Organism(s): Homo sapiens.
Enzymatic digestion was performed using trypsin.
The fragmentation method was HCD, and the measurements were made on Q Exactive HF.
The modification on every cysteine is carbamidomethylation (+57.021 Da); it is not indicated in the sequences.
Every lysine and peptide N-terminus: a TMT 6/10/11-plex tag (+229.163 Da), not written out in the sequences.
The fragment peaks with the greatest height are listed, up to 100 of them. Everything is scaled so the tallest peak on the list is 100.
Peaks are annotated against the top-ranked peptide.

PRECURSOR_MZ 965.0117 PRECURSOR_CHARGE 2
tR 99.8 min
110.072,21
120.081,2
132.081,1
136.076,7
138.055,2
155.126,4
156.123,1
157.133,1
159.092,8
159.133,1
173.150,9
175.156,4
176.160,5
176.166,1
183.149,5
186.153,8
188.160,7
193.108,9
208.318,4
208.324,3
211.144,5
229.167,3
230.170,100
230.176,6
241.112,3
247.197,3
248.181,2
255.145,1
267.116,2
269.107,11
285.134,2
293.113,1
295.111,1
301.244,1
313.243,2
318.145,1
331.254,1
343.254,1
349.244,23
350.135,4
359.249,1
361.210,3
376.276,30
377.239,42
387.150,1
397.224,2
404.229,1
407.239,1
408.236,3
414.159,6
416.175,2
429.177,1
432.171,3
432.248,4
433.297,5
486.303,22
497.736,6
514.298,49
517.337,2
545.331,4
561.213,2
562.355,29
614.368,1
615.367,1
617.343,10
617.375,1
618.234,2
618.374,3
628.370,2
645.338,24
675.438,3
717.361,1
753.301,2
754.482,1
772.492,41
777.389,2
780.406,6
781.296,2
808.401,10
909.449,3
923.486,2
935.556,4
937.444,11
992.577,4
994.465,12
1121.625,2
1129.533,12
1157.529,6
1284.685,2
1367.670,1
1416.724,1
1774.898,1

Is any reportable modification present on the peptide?
No modification to report.

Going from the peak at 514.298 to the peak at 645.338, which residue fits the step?
For a gap of 131.040, the match is methionine (M), with residue mass 131.040.

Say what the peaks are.
376.276,y1 +K
562.355,y2 +W
675.438,y3 +L
772.492,y4 +P
935.556,y5 +Y
992.577,y6 +G
1121.625,y7 +E
1284.685,y8 +Y
377.239,b1 +F
514.298,b2 +H
645.338,b3 +M
808.401,b4 +Y
937.444,b5 +E
994.465,b6 +G
497.736,b6++
1157.529,b7 +Y
1367.670,b9 +PL
359.249,y1-NH3
545.331,y2-NH3
754.482,y4-H2O
349.244,a1
486.303,a2
617.343,a3
780.406,a4
909.449,a5
1129.533,a7
183.149,internal-PL-CO
211.144,internal-PL
241.112,internal-HM-CO
267.116,internal-MY-CO
269.107,internal-HM
293.113,internal-YE
295.111,internal-MY
318.145,internal-GYP
350.135,internal-YEG
397.224,internal-PLW
432.171,internal-HMY
561.213,internal-HMYE
110.072,imm. H
120.081,imm. F
136.076,imm. Y
159.092,imm. W
230.170,tag ion

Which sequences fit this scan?
FHMYEGYPLWK - near certain

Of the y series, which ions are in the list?
y1, y2, y3, y4, y5, y6, y7 and y8.

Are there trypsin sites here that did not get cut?
No, none.